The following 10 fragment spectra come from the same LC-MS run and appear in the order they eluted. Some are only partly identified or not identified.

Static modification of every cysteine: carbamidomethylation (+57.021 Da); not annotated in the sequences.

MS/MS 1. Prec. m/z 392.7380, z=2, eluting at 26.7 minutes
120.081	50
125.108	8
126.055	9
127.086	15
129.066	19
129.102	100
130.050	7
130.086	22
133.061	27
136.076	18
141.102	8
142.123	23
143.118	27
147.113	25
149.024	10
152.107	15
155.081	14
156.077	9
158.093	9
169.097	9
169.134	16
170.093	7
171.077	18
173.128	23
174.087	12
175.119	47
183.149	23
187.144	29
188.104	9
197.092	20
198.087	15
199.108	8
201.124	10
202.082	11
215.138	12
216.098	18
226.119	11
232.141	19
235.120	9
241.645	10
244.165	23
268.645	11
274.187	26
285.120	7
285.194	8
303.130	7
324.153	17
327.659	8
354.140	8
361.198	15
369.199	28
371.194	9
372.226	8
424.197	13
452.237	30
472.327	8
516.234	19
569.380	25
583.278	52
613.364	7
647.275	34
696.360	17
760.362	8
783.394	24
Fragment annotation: 175.119 y1; 472.327 y4; 569.380 y5; 285.194 y5(2+); 216.098 b2; 158.093 y1-NH3; 198.087 b2-H2O; 188.104 a2
ID: QSPALIR
Confidence in the match: 0.25
Close rivals: QSPALLR 0.25; QSPAILR 0.25
Probable second peptide in the scan: LTNSLMM[+15.9949]HGR, 3+, precursor 392.53. Ions: 232.141 y2; 369.199 y3; 516.234 y4; 647.275 y5; 760.362 y6

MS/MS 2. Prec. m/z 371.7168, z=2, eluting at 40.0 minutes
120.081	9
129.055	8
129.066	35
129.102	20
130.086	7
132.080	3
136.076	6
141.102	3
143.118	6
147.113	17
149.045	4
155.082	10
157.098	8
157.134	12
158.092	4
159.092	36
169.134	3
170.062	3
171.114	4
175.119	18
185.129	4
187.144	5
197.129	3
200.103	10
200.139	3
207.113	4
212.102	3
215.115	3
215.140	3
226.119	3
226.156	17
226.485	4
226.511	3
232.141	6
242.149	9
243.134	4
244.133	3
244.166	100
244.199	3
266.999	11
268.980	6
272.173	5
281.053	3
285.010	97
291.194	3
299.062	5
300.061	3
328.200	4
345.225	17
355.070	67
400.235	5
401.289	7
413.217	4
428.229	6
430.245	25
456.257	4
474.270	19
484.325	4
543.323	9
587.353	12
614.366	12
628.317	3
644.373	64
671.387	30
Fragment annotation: 147.113 y1; 244.166 y2; 430.245 y3; 614.366 y5; 671.387 y6; 129.066 b2; 200.103 b3; 129.102 y1-H2O; 130.086 y1-NH3; 226.156 y2-H2O; 413.217 y3-NH3; 242.149 internal-GAL; 428.229 internal-GALW; 159.092 immonium W
ID: AGALWPK
Confidence in the match: 0.99
Mods: none | Monoisotopic mass: 741.4174 Da | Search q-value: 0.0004

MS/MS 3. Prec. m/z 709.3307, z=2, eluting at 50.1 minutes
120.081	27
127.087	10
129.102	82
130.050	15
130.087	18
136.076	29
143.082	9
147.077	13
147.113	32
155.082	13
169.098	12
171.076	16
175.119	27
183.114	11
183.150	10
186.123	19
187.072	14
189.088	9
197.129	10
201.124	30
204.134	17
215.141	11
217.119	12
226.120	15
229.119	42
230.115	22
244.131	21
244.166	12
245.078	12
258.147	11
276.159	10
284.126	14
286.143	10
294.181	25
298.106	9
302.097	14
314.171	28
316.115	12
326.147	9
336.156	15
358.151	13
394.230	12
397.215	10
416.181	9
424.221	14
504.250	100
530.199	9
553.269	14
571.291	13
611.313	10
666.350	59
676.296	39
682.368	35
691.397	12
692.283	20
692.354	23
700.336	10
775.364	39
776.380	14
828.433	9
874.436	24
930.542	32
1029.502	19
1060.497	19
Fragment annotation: 147.113 y1; 276.159 y2; 504.250 y4; 676.296 y6; 775.364 y7; 874.436 y8; 1060.497 y10; 229.119 b2; 129.102 y1-H2O; 130.087 y1-NH3; 258.147 y2-H2O; 201.124 a2; 700.336 precursor-H2O(2+); 286.143 internal-GEV; 298.106 internal-EGE-H2O; 302.097 internal-DEG; 316.115 internal-EGE
ID: LDEGEVVGDPMEK
Confidence in the match: 0.99
Mods: none | Monoisotopic mass: 1416.6443 Da | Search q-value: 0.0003

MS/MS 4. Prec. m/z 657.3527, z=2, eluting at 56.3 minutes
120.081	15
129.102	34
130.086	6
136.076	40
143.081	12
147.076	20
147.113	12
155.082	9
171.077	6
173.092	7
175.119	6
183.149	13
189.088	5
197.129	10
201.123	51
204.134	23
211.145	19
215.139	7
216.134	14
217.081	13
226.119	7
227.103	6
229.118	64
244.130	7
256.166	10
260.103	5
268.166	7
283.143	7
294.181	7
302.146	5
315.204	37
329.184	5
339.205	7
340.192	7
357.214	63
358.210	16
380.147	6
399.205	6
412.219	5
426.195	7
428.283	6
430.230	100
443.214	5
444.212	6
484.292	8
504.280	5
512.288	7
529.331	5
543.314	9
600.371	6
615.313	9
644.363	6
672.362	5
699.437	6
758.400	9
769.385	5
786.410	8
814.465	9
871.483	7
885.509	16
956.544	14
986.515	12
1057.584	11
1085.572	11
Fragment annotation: 147.113 y1; 204.134 y2; 430.230 y4; 543.314 y5; 644.363 y6; 758.400 y7; 871.483 y8; 986.515 y9; 229.118 b2; 443.214 b4; 129.102 y1-H2O; 130.086 y1-NH3; 412.219 y4-H2O; 201.123 a2; 329.184 internal-LNT; 444.212 internal-DLNT
ID: VEVDLNTIPEGK
Confidence in the match: 0.99
Mods: none | Monoisotopic mass: 1312.6874 Da | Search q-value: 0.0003

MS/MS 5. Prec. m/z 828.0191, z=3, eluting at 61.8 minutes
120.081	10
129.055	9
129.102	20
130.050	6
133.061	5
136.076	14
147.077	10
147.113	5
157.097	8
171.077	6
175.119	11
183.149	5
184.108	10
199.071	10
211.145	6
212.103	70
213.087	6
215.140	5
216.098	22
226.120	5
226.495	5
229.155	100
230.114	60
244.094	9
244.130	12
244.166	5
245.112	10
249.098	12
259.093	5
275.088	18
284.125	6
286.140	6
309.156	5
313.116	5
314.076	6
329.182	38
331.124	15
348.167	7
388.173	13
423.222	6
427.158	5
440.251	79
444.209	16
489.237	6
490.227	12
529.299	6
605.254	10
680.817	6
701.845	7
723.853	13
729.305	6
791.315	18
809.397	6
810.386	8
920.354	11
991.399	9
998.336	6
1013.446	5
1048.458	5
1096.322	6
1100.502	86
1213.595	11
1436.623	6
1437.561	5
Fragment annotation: 175.119 y1; 490.227 y4; 605.254 y5; 791.315 y7; 920.354 y8; 991.399 y9; 157.097 b2; 286.140 b3; 129.102 a2; 136.076 immonium Y
ID: GVEEPDGEYTLTEAAEGEDGEER
Confidence in the match: 0.90
Mods: none | Monoisotopic mass: 2481.0303 Da | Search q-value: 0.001

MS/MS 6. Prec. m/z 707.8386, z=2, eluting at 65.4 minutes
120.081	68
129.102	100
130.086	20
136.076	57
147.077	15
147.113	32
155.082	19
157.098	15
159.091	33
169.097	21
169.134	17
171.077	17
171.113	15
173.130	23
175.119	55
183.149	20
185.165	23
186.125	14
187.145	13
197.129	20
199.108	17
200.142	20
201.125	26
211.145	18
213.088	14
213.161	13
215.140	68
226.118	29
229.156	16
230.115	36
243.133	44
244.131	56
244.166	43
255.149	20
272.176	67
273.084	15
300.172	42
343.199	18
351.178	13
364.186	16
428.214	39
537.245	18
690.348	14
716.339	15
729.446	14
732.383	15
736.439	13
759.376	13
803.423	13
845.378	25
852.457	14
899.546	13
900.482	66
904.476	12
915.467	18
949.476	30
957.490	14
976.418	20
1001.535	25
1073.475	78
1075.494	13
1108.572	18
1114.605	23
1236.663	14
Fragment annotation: 175.119 y1; 716.339 y6; 845.378 y7; 976.418 y8; 1073.475 y9; 537.245 y9(2+); 243.133 b2; 215.140 a2; 136.076 immonium Y
ID: EIVPMEYAYGSR
Confidence in the match: 0.99
Mods: none | Monoisotopic mass: 1413.6599 Da | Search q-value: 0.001

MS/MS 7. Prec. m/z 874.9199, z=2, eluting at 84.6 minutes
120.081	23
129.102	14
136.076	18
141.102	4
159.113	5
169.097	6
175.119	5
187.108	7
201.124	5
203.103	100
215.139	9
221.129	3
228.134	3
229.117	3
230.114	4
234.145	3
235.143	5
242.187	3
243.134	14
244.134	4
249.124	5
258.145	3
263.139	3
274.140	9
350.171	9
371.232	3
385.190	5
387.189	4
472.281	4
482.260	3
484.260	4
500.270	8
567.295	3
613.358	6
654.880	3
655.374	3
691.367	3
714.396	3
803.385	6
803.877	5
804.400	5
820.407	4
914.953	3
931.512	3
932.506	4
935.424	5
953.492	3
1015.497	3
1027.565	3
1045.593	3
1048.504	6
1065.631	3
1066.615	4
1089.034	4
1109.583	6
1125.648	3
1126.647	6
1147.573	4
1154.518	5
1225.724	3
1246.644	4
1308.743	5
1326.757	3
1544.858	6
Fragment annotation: 175.119 y1; 820.407 y7; 935.424 y8; 1048.504 y9; 1147.573 y10; 229.117 b2; 803.385 y7-NH3; 201.124 a2
ID: DLQNMVIDQGTMLDR
Confidence in the match: 0.90
Mods: none | Monoisotopic mass: 1747.8233 Da | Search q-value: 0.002

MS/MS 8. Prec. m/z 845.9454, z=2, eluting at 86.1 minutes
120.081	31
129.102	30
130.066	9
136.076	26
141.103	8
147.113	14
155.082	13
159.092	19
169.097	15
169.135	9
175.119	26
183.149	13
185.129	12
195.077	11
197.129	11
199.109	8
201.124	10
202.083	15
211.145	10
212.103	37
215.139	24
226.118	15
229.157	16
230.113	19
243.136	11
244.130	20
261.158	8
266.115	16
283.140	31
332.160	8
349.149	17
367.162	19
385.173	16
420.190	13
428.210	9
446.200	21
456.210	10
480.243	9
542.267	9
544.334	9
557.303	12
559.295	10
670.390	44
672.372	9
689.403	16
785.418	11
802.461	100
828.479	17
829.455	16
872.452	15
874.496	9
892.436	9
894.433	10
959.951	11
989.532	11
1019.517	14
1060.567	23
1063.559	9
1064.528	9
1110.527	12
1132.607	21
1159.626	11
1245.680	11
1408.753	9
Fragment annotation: 147.113 y1; 261.158 y2; 670.390 y6; 785.418 y7; 872.452 y8; 1019.517 y9; 1132.607 y10; 1245.680 y11; 1408.753 y12; 212.103 b2; 283.140 b3; 446.200 b4; 559.295 b5; 672.372 b6; 129.102 y1-H2O; 244.130 y2-NH3; 428.210 y8-NH3(2+); 195.077 b2-NH3; 266.115 b3-NH3; 542.267 b5-NH3; 332.160 internal-PAY; 120.081 immonium F; 136.076 immonium Y
ID: NPAYILFSDPQALNK
Confidence in the match: 0.99
Mods: none | Monoisotopic mass: 1689.8726 Da | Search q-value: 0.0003

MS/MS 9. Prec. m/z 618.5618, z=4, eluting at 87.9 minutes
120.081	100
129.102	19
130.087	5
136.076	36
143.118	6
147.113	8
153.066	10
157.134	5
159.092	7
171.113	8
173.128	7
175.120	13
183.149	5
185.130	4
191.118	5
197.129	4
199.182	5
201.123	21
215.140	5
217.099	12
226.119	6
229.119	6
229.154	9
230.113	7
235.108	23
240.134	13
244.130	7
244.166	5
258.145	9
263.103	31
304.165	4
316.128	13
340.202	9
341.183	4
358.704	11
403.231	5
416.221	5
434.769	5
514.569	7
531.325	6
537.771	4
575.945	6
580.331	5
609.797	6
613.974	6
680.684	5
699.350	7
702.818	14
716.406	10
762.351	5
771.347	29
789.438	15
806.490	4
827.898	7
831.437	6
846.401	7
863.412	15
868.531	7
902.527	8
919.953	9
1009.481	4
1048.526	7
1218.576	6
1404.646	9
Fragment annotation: 175.120 y1; 304.165 y2; 403.231 y3; 531.325 y4; 716.406 y6; 358.704 y6(2+); 831.437 y7; 416.221 y7(2+); 537.771 y10(2+); 1218.576 y12; 609.797 y12(2+); 1404.646 y14; 702.818 y14(2+); 771.347 y15(2+); 514.569 y15(3+); 827.898 y16(2+); 863.412 y17(2+); 575.945 y17(3+); 919.953 y18(2+); 1048.526 y21(2+); 263.103 b2; 699.350 b14(2+); 762.351 y15-H2O(2+); 235.108 a2; 143.118 internal-LG-CO; 157.134 internal-LA-CO; 171.113 internal-LG; 173.128 internal-SL-CO; 185.130 internal-LA; 201.123 internal-SL; 229.119 internal-DL; 240.134 internal-LGS-H2O; 258.145 internal-LGS; 120.081 immonium F
ID: FDLGSLLALHGESGGGEDGQKVER
Confidence in the match: 0.99
Mods: none | Monoisotopic mass: 2470.2088 Da | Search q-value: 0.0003

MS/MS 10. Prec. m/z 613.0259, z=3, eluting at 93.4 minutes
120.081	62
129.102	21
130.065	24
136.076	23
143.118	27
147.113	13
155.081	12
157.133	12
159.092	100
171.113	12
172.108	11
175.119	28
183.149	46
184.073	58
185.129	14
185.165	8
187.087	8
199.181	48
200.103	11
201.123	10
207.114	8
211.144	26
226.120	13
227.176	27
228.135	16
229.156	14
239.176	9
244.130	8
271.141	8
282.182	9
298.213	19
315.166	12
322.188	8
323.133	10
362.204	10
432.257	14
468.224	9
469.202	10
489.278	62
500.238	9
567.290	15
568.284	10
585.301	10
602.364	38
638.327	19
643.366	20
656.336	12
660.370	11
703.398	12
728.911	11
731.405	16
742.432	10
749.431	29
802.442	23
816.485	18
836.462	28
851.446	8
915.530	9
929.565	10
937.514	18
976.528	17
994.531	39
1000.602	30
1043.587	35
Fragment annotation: 175.119 y1; 432.257 y3; 660.370 y5; 731.405 y6; 802.442 y7; 915.530 y8; 1043.587 y10; 728.911 y15(2+); 171.113 b2; 143.118 a2
ID: GIPLATAAVGALAALDKER
Confidence in the match: 0.90
Mods: none | Monoisotopic mass: 1836.0469 Da | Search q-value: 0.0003

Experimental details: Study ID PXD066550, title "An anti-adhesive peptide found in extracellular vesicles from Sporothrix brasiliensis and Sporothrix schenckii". The sample originates from Sporothrix sp. Extracellular vesicles were isolated from two sporotrichosis agents, Sporothrix brasiliensis and Sporothrix schenckii, grown on solid medium, and their protein cargo was characterised by label-free proteomics to find shared and species-specific components. Three biological replicates per species were run, mostly in technical duplicate. The proteins had been digested by trypsin. The instrument was Orbitrap Exploris 480, and the fragmentation method was HCD.